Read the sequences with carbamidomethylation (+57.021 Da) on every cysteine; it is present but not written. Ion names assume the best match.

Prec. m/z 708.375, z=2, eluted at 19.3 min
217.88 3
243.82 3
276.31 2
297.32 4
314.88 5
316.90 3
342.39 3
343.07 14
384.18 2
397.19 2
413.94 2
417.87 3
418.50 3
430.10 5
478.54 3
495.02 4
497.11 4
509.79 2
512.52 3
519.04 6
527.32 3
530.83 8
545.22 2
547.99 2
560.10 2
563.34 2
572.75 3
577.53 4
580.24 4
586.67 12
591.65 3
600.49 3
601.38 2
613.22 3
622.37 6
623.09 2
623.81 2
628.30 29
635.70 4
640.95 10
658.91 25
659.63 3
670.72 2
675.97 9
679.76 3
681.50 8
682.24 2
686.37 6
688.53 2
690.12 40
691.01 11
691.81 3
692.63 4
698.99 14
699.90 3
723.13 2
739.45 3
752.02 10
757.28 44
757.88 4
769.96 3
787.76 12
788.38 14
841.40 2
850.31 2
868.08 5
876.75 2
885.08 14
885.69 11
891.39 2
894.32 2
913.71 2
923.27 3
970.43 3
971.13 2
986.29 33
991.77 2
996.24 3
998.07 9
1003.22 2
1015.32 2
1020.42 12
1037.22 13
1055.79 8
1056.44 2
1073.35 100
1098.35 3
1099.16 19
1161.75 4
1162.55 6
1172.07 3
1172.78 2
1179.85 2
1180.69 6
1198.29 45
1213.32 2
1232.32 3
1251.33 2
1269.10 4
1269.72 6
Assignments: 217.88: y2 +AK; 316.90: y3 +V; 628.30: y6 +PIT; 757.28: y7 +E; 986.29: y9 +TQ; 1073.35: y10 +S; 586.67: y11++ +V; 243.82: b3 +GDA; 343.07: b4 +V; 430.10: b5 +S; 658.91: b7 +TQ; 998.07: b10 +EPI; 1099.16: b11 +T; 1198.29: b12 +V; 640.95: b7-H2O; 1251.33: b13-H2O; 314.88: a4; 885.08: b9 or y8; 698.99: prec-H2O++
First choice: GDAVSTQEPITVAK
Conf.: confident, 99%
Monoisotopic mass: 1414.7304 Da | Matched intensity: 52% | Protein: serine-type D-Ala-D-Ala carboxypeptidase (C8U37_1134, A0A2T5IIE6) | Location: 316-329 | Neutral mass: 1414.735 Da | Order not fixed by the main ion series: G1-A3, T6-Q7, P9-I10, A13-K14

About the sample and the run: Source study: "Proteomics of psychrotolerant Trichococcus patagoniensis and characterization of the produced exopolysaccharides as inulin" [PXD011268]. Sampled organism(s): Trichococcus patagoniensis. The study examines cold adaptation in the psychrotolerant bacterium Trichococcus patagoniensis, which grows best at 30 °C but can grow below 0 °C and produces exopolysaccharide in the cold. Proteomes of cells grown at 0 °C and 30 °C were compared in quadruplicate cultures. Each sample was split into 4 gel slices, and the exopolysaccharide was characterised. Recorded for this sample: strain: DSM 18806T; material: cells; treatment: growth at 30 °C; extract: French press lysate, in-gel tryptic digest; fraction: gel slice b. Digestion was done with trypsin. The peptide ions were fragmented by CID; the mass spectrometer was LTQ Orbitrap. Fragment tolerance: 0.5 m/z.